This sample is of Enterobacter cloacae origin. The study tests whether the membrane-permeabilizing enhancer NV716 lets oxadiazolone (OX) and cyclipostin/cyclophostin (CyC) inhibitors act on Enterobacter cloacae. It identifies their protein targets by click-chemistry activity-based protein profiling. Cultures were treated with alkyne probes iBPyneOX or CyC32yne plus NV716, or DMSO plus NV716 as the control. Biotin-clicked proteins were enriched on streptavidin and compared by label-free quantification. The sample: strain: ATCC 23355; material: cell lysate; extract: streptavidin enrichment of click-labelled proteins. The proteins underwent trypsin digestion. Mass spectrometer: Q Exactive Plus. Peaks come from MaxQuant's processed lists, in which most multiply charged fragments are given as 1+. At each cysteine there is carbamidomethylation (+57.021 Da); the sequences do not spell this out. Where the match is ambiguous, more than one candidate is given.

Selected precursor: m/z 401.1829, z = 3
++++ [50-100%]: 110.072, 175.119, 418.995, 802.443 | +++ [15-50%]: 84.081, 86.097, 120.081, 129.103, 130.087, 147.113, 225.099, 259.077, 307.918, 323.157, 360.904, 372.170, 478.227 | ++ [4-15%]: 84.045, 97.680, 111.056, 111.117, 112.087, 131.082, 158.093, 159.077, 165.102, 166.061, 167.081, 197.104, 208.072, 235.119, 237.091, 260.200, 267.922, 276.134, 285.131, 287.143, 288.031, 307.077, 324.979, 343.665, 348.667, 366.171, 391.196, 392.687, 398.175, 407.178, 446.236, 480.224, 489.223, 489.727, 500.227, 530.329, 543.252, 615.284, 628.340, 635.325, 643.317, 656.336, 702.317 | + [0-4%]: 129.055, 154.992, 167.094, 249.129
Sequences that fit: {"SHFQSHSSER": "almost certain, 99%"}
Modifications: none
Calculated monoisotopic mass: 1200.5272 Da
Bonds covered: 7 of 9
Cleavage: one end was not made by the enzyme
Residues whose order the peaks leave open: S1-H2, S8-E9
Explained peaks: 175.119 [y1], 391.196 [y3], 478.227 [y4], 615.284 [y5], 702.317 [y6], 489.223 [y8²⁺], 225.099 [b2], 372.170 [b3], 500.227 [b4], 158.093 [y1-NH3], 407.178 [y7-NH3²⁺], 480.224 [y8-H2O²⁺], 285.131 [b5-H2O²⁺], 197.104 [a2], 84.045 [Imm-E-H2O], 110.072 [Imm-H], 112.087 [Imm-R-NH3], 120.081 [Imm-F]